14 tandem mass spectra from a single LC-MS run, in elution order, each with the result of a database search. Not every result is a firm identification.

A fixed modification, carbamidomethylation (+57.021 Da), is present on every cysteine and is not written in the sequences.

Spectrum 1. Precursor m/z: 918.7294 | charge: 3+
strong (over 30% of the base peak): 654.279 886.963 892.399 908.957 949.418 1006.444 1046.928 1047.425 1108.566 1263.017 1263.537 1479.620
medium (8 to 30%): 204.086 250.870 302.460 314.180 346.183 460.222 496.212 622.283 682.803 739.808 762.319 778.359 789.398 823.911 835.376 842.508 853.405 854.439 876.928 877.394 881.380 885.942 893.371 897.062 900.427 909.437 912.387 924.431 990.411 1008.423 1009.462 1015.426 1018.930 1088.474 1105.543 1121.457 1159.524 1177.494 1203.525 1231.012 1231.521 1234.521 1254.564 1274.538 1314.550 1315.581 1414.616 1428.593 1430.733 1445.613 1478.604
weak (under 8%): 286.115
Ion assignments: 346.183 (y3) | 460.222 (y4) | 778.359 (y8) | 835.376 (y9) | 892.399 (y10) | 949.418 (y11) | 1006.444 (y12) | 654.279 (y15++) | 1478.604 (y18) | 739.808 (y18++) | 1046.928 (y25++) | 1177.494 (y27++) | 1234.521 (y29++) | 1263.017 (y30++) | 1159.524 (b14) | 1274.538 (b15) | 1445.613 (b18) | 622.283 (y15-CH4SO++) | 1414.616 (y18-CH4SO) | 1231.012 (y30-CH4SO++) | 496.212 (b7-NH3) | 1314.550 (b16-NH3) | 1428.593 (b18-NH3) | 893.371 (b22-H2O++) | 912.387 (precursor-NH3+++) | 286.115 (NGN internal) | 1047.425 (y25++ iso1) | 1231.521 (y30-CH4SO++ iso1) | 1479.620 (y18 iso1)
Plausible peptides:
1. GGIGGGNFGGDRGGN(deam)GGGPGM(ox)GGGGGGGFNGNR isolated at M+2 (0.90)
Mods: deamidation on N15 and oxidation on M21 | Order not fixed by the main ion series: G1-I3, N7-F8, G9-G14, P19-M21, G26-F29, G31-R33

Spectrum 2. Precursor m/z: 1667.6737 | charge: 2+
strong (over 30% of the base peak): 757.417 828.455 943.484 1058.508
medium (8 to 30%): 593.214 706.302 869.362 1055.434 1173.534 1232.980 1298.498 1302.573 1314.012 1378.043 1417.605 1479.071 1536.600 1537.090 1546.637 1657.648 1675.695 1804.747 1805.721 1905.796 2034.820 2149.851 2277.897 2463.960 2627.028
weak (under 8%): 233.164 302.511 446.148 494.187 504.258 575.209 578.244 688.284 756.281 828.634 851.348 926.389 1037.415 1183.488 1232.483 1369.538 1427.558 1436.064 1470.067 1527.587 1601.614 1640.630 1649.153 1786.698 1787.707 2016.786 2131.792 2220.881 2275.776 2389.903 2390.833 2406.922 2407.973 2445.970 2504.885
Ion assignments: 504.258 (y4) | 757.417 (y6) | 828.455 (y7) | 943.484 (y8) | 1058.508 (y9) | 1173.534 (y10) | 1302.573 (y11) | 1417.605 (y12) | 1546.637 (y13) | 1675.695 (y14) | 1804.747 (y15) | 1905.796 (y16) | 2034.820 (y17) | 2149.851 (y18) | 2220.881 (y19) | 2277.897 (y20) | 2406.922 (y21) | 2463.960 (y22) | 1232.483 (y22++) | 2627.028 (y23) | 1314.012 (y23++) | 1378.043 (y25++) | 578.244 (b5) | 706.302 (b7) | 869.362 (b8) | 926.389 (b9) | 1055.434 (b10) | 1183.488 (b12) | 1298.498 (b13) | 1427.558 (b14) | 1657.648 (b16) | 1786.698 (b17) | 2504.885 (b23) | 1479.071 (b27++) | 1536.600 (b28++) | 1787.707 (y15-NH3) | 2016.786 (y17-H2O) | 2445.970 (y22-H2O) | 1369.538 (y25-NH3++) | 688.284 (b7-H2O) | 851.348 (b8-H2O) | 1037.415 (b10-H2O) | 1470.067 (b27-H2O++) | 1527.587 (b28-H2O++) | 233.164 (a2) | 1232.980 (y22++ iso1) | 1537.090 (b28++ iso1)
Plausible peptides:
1. FIDSDGAYGEGADETEEEDEDDDAPRKDEL isolated at M+2 (0.99)
Mods: none | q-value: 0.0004 | Source protein: Protein disulfide-isomerase (100121753, A0A7M7G6G1) | Order not fixed by the main ion series: F1-D5, G6-A7, P25-R26, E29-L30

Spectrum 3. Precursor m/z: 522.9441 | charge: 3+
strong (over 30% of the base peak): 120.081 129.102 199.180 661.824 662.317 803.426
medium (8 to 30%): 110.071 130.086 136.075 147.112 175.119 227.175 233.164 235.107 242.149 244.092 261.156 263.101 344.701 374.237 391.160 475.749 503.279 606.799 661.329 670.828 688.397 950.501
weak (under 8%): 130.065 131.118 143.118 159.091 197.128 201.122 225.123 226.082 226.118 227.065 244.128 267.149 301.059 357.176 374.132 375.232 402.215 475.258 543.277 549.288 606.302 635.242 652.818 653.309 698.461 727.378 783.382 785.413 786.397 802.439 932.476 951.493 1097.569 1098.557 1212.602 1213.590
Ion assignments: 147.112 (y1) | 261.156 (y2) | 374.237 (y3) | 503.279 (y4) | 688.397 (y6) | 344.701 (y6++) | 803.426 (y7) | 402.215 (y7++) | 950.501 (y8) | 475.749 (y8++) | 1097.569 (y9) | 549.288 (y9++) | 1212.602 (y10) | 606.799 (y10++) | 670.828 (y11++) | 727.378 (y12++) | 227.175 (b2) | 129.102 (y1-H2O) | 130.086 (y1-NH3) | 244.128 (y2-NH3) | 785.413 (y7-H2O) | 786.397 (y7-NH3) | 932.476 (y8-H2O) | 661.824 (y11-H2O++) | 662.317 (y11-NH3++) | 199.180 (a2) | 235.107 (DF-CO internal) | 242.149 (LQ internal) | 244.092 (QD internal) | 263.101 (DF internal) | 357.176 (LQD internal) | 391.160 (QDF internal) | 120.081 (F immonium)
Plausible peptides:
1. LLQDFFN(deam)GKELNK (0.99)
Mods: deamidation on N7 | Order not fixed by the main ion series: G8-K9

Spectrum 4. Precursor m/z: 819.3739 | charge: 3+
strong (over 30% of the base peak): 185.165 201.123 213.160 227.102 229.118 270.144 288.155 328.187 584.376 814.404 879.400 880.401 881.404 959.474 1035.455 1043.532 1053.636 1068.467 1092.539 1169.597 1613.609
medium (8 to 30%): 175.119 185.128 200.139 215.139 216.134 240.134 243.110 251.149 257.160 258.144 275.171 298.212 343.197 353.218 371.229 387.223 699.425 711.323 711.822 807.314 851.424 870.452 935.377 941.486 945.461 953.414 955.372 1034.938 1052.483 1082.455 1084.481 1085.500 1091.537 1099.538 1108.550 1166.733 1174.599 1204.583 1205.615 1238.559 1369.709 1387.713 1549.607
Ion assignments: 955.372 (y8) | 1613.609 (y13) | 807.314 (y13++) | 1034.938 (y17++) | 1084.481 (y18++) | 288.155 (b3) | 387.223 (b4) | 258.144 (y2-H2O) | 270.144 (b3-H2O)
Plausible peptides:
1. SSIVIDVKPW(ox)DDETNMSDMEK isolated at M+1 (0.25)
2. SSIVIDVKPWDDETNM(ox)SDMEK isolated at M+1 (0.20)
3. SSIVIDVKPWDDETNMSDM(ox)EK isolated at M+1 (0.10)
The peaks do not settle the modification site.

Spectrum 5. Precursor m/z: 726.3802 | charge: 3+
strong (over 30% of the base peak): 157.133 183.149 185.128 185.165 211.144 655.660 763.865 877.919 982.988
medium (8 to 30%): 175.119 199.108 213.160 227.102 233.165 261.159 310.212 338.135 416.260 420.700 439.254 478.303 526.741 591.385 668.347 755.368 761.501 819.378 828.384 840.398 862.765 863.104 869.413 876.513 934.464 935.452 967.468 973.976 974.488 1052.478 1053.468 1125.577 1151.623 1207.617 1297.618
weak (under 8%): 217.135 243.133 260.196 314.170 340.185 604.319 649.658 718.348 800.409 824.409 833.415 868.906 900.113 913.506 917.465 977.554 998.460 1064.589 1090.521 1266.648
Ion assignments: 175.119 (y1) | 416.260 (y3) | 668.347 (y5) | 840.398 (y7) | 420.700 (y7++) | 1052.478 (y9) | 526.741 (y9++) | 763.865 (y13++) | 828.384 (y14++) | 877.919 (y15++) | 934.464 (y16++) | 982.988 (y17++) | 655.660 (y17+++) | 213.160 (b2) | 310.212 (b3) | 819.378 (y14-H2O++) | 868.906 (y15-H2O++) | 869.413 (y15-NH3++) | 973.976 (y17-H2O++) | 185.165 (a2) | 183.149 (PI-CO internal) | 199.108 (EP-CO internal) | 211.144 (PI internal) | 227.102 (EP internal) | 439.254 (PIVE internal)
Plausible peptides:
1. IVPIVEPEILPDGDHDLQR plus a sodium ion in place of a proton (+21.982 Da), site not determined (0.90)
Source protein: Fructose-bisphosphate aldolase (100118253, A0A7M7Q3V4)

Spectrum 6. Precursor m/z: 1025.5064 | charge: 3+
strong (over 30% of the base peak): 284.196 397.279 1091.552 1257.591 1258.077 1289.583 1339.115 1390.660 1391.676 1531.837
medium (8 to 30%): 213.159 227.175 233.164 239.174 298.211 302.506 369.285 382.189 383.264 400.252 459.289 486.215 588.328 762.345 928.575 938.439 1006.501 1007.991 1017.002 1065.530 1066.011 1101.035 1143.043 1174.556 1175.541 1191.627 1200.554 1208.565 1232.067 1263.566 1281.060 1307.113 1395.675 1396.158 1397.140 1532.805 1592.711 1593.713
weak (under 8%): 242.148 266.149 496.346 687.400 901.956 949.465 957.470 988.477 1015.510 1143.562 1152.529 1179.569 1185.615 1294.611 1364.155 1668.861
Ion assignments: 459.289 (y5) | 588.328 (y6) | 687.400 (y7) | 928.575 (y9) | 957.470 (y18++) | 1007.991 (y19++) | 1065.530 (y20++) | 1101.035 (y21++) | 1174.556 (y22++) | 1232.067 (y23++) | 1289.583 (y24++) | 1339.115 (y25++) | 1395.675 (y26++) | 284.196 (b3) | 397.279 (b4) | 496.346 (b5) | 1281.060 (y24-NH3++) | 1307.113 (y25-CH4SO++) | 369.285 (a4) | 213.159 (LV internal) | 227.175 (IL internal) | 242.148 (GAL internal) | 298.211 (AIL internal)
Plausible peptides:
1. VAILVDDM(ox)ADTCGTICHAADKLVEAGALK isolated at M+1 (0.90)
Mods: oxidation on M8 | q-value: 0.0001 | Order not fixed by the main ion series: V1-I3, C12-D20, K21-L22, A25-K29

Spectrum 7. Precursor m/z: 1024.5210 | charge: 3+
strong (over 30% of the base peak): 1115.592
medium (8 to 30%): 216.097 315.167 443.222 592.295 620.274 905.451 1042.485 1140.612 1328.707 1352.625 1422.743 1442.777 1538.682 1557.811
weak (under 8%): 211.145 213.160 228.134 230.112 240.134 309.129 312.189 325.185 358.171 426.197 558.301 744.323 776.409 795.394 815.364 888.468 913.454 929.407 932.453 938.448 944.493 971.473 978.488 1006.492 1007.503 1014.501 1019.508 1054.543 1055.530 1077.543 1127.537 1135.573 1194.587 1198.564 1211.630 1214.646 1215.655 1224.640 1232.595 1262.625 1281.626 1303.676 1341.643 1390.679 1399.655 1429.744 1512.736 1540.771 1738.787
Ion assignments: 592.295 (y5) | 776.409 (y7) | 905.451 (y8) | 1115.592 (y10) | 558.301 (y10++) | 1214.646 (y11) | 1328.707 (y12) | 1429.744 (y13) | 1557.811 (y15) | 216.097 (b2) | 315.167 (b3) | 443.222 (b4) | 744.323 (b7) | 815.364 (b8) | 929.407 (b10) | 1042.485 (b11) | 1399.655 (b14) | 1512.736 (b15) | 1540.771 (y15-NH3) | 426.197 (b4-NH3) | 211.145 (PI internal) | 228.134 (VQ internal) | 230.112 (TQ internal) | 358.171 (TQQ internal) | 1215.655 (y11 iso1)
Plausible peptides:
1. TNVQDGEAGGITQQIGATNVPIEAIQESTK isolated at M+2 (0.99)
Mods: none | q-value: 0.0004 | Order not fixed by the main ion series: T1-N2, D5-E7, T12-Q14, G16-A17, P21-I22, A24-I25, Q26-K30

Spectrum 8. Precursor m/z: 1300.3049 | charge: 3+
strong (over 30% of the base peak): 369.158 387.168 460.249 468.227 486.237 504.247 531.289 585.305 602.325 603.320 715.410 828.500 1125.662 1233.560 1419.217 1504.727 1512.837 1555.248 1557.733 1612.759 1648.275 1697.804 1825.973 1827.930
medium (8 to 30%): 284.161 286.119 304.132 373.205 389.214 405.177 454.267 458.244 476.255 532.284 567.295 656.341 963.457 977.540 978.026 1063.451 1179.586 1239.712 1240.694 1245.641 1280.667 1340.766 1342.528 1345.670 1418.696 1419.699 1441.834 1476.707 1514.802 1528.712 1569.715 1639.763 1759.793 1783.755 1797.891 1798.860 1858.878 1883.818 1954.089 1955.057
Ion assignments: 389.214 (y3) | 460.249 (y4) | 531.289 (y5) | 602.325 (y6) | 715.410 (y7) | 828.500 (y8) | 1125.662 (y11) | 1239.712 (y12) | 1340.766 (y13) | 1512.837 (y15) | 1825.973 (y18) | 1954.089 (y19) | 977.540 (y19++) | 1280.667 (y24++) | 1418.696 (y26++) | 1504.727 (y28++) | 1555.248 (y29++) | 1612.759 (y30++) | 1648.275 (y31++) | 1697.804 (y32++) | 1797.891 (y34++) | 304.132 (b3) | 405.177 (b4) | 504.247 (b5) | 603.320 (b6) | 286.119 (b3-H2O) | 387.168 (b4-H2O) | 486.237 (b5-H2O) | 585.305 (b6-H2O) | 656.341 (b7-H2O) | 1639.763 (b31-H2O++) | 476.255 (a5)
Plausible peptides:
1. AMTTVVADTGDFEAMEQFKPTDATTNPSLILAAANQK isolated at M+1 (0.99)
Mods: none | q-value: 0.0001 | Source protein: Transaldolase (100115508, A0A7M7H4K4) | Order not fixed by the main ion series: A1-T3, G10-D11, F12-E13, A14-F18, P20-D22, A23-T24, P27-L29, N35-K37

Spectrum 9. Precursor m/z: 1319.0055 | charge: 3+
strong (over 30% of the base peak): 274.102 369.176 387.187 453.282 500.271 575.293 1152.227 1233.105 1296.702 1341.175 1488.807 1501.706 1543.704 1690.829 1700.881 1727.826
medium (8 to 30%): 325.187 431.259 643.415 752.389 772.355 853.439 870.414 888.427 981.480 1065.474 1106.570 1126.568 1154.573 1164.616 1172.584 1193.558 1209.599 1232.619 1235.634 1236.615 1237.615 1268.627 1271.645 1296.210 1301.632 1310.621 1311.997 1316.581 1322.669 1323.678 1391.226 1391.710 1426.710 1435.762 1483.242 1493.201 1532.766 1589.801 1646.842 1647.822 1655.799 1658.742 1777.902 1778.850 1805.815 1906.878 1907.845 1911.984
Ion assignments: 431.259 (y4) | 643.415 (y6) | 1164.616 (y11) | 1488.807 (y14) | 1700.881 (y16) | 1106.570 (y21++) | 1341.175 (y25++) | 1483.242 (y28++) | 1532.766 (y29++) | 1646.842 (y31++) | 1911.984 (y37++) | 888.427 (b9) | 1172.584 (b12) | 1271.645 (b13) | 1126.568 (b22++) | 1232.619 (b24++) | 870.414 (b9-H2O) | 1154.573 (b12-H2O) | 1311.997 (precursor-H2O+++) | 325.187 (PNL internal)
Plausible peptides:
1. ELGVSSSDLVNAVPKEDFGGLHPDPNLTYAADLVNAVK isolated at M+3 (0.85)
2. ELGSVSSDLVNAVPKEDFGGLHPDPNLTYAADLVNAVK isolated at M+3 (0.05)
These differ by one swap of neighbours.
Mods: none | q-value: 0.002 | Source protein: phosphoglucomutase (alpha-D-glucose-1,6-bisphosphate-dependent) (100124235, A0A7M7LMW8) | Order not fixed by the main ion series: L2-S7, D8-L9, N11-A12, P14-D17, F18-H22, P23-D24, P25-L27, T28-D32, L33-V34, N35-K38

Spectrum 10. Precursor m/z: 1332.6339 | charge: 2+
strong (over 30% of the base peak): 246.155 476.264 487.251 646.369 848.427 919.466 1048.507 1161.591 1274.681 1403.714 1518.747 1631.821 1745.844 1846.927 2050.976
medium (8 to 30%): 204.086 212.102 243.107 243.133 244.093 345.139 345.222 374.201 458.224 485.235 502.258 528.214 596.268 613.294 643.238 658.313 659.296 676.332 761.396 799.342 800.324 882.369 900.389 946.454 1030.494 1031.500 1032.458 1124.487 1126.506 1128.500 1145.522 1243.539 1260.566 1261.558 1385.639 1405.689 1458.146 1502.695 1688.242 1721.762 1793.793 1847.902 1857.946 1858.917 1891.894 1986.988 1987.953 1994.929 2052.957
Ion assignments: 246.155 (y2) | 345.222 (y3) | 476.264 (y4) | 646.369 (y6) | 761.396 (y7) | 848.427 (y8) | 919.466 (y9) | 1048.507 (y10) | 1161.591 (y11) | 1274.681 (y12) | 1403.714 (y13) | 1518.747 (y14) | 1631.821 (y15) | 1846.927 (y17) | 2050.976 (y19) | 243.133 (b2) | 485.235 (b4) | 613.294 (b5) | 1145.522 (b10) | 1030.494 (y10-H2O) | 1986.988 (y19-CH4SO) | 596.268 (b5-NH3) | 799.342 (b7-H2O) | 800.324 (b7-NH3) | 900.389 (b8-H2O) | 1128.500 (b10-NH3) | 243.107 (NQ internal) | 244.093 (EN internal) | 1031.500 (y10-H2O iso1)
Plausible peptides:
1. IENQQGM(ox)TNLDEIIEASDGIMVAR isolated at M+1 (0.99)
Mods: oxidation on M7 | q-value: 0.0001 | Order not fixed by the main ion series: I1-E2, N3-Q4, G6-M7, T8-N9, G19-I20, A23-R24

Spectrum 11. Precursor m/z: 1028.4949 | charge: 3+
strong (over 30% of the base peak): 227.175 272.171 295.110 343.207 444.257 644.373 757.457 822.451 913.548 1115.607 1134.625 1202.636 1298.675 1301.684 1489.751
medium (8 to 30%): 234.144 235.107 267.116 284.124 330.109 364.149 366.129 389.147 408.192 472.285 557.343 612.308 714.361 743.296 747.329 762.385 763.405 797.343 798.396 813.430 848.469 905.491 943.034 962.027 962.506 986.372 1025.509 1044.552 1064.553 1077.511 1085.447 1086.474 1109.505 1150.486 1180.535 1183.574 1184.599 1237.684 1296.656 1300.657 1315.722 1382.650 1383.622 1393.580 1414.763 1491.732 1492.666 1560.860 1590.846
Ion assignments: 272.171 (y2) | 343.207 (y3) | 444.257 (y4) | 557.343 (y5) | 644.373 (y6) | 757.457 (y7) | 913.548 (y9) | 1115.607 (y11) | 1202.636 (y12) | 1315.722 (y13) | 1590.846 (y16) | 295.110 (b2) | 408.192 (b3) | 1150.486 (b9) | 1393.580 (b11) | 267.116 (a2) | 389.147 (CDI internal)
Plausible peptides:
1. YMIPEQCDIENVTSSLSSDGVLSITAPR isolated at M+1 (0.98)
Mods: only the fixed ones | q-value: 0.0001 | Source protein: SHSP domain-containing protein (100118094, A0A7M7TCA2) | Order not fixed by the main ion series: Y1-M2, P4-I9, E10-N11, T13-S15, S18-D19, G20-V21, P27-R28

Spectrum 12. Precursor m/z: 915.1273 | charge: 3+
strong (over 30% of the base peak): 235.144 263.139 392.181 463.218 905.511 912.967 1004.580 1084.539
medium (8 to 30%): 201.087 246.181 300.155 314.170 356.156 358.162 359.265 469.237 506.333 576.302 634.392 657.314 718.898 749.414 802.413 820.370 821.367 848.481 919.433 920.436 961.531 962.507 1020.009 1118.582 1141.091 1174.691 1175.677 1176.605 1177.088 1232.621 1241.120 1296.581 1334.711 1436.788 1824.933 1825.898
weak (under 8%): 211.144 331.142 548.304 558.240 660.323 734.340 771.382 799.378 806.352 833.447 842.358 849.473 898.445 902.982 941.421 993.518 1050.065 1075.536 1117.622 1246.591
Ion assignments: no ion series assigned
Plausible peptides: unknown

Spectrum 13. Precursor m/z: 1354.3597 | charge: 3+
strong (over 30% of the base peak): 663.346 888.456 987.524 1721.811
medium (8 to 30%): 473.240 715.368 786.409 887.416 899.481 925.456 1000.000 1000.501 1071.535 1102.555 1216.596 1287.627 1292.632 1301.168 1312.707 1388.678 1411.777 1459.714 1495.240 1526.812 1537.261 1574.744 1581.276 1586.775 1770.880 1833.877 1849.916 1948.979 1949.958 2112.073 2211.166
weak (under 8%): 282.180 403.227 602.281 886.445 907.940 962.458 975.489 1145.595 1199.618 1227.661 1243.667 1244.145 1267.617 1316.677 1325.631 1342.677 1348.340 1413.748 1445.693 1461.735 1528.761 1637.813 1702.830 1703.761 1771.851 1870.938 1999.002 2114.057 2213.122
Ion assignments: 403.227 (y3) | 663.346 (y5) | 888.456 (y7) | 987.524 (y8) | 1102.555 (y9) | 1216.596 (y10) | 1287.627 (y11) | 1388.678 (y12) | 1459.714 (y13) | 1574.744 (y14) | 1721.811 (y15) | 1849.916 (y16) | 925.456 (y16++) | 1948.979 (y17) | 1145.595 (y20++) | 1267.617 (y22++) | 1495.240 (y26++) | 1581.276 (y28++) | 1637.813 (y29++) | 282.180 (b3) | 786.409 (b7) | 899.481 (b8) | 1071.535 (b10) | 1199.618 (b11) | 1312.707 (b12) | 1411.777 (b13) | 1526.812 (b14) | 1770.880 (b16) | 1999.002 (b18) | 1000.000 (b18++) | 2112.073 (b19) | 2211.166 (b20) | 1243.667 (b22++) | 1301.168 (b23++) | 1537.261 (b28++) | 1586.775 (b29++) | 1292.632 (b23-NH3++) | 1413.748 (b26-H2O++) | 1528.761 (b28-NH3++) | 1348.340 (precursor-NH3+++) | 473.240 (PIFD internal) | 602.281 (PIFDE internal) | 715.368 (PIFDEL internal) | 1000.501 (b18++ iso1)
Plausible peptides:
1. LAPIFDELGDKLVDEDVEIVKFDATANDVPQPYEVR isolated at M+1 (0.99)
Mods: none | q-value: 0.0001 | Source protein: Protein disulfide-isomerase (A0A7M7G183) | Order not fixed by the main ion series: L1-P3, I4-E7, G9-D10, E15-D16, V17-E18, P30-Q31, P32-Y33, E34-R36

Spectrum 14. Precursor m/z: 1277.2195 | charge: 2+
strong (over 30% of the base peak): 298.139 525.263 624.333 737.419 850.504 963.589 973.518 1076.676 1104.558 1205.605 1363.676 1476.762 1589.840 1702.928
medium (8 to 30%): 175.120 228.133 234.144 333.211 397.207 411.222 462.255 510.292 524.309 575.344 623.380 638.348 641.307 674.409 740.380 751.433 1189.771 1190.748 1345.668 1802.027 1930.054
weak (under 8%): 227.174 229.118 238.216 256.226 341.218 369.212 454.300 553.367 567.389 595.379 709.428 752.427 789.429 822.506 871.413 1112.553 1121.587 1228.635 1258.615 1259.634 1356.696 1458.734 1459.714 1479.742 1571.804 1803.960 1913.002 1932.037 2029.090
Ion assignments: 234.144 (y2) | 333.211 (y3) | 462.255 (y4) | 575.344 (y5) | 674.409 (y6) | 789.429 (y7) | 973.518 (y9) | 1104.558 (y10) | 1205.605 (y11) | 1363.676 (y13) | 1476.762 (y14) | 1589.840 (y15) | 1702.928 (y16) | 1930.054 (y18) | 2029.090 (y19) | 227.174 (b2) | 524.309 (b5) | 623.380 (b6) | 751.433 (b7) | 850.504 (b8) | 963.589 (b9) | 1076.676 (b10) | 1189.771 (b11) | 1258.615 (y12-H2O) | 1259.634 (y12-NH3) | 1345.668 (y13-H2O) | 1458.734 (y14-H2O) | 1459.714 (y14-NH3) | 1913.002 (y18-NH3) | 595.379 (a6) | 822.506 (a8) | 228.133 (VQ internal) | 229.118 (EV internal) | 298.139 (PAE internal) | 341.218 (QVI internal) | 397.207 (PAEV internal) | 411.222 (LPAE internal) | 454.300 (QVIL internal) | 525.263 (PAEVQ internal) | 624.333 (PAEVQV internal)
Plausible peptides:
1. LLPAEVQVILLSATMPSDVLEVSK isolated at M+1 (0.99)
Mods: none | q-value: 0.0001 | Order not fixed by the main ion series: P3-E5, S12-A13, P16-S17, S23-K24

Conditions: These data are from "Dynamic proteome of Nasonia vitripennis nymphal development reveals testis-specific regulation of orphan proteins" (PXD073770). The material is from Nasonia vitripennis. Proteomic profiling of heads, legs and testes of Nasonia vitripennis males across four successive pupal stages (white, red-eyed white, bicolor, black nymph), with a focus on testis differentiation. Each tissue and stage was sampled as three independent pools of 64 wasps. The protease here was trypsin. The measurements were made on Q Exactive HF.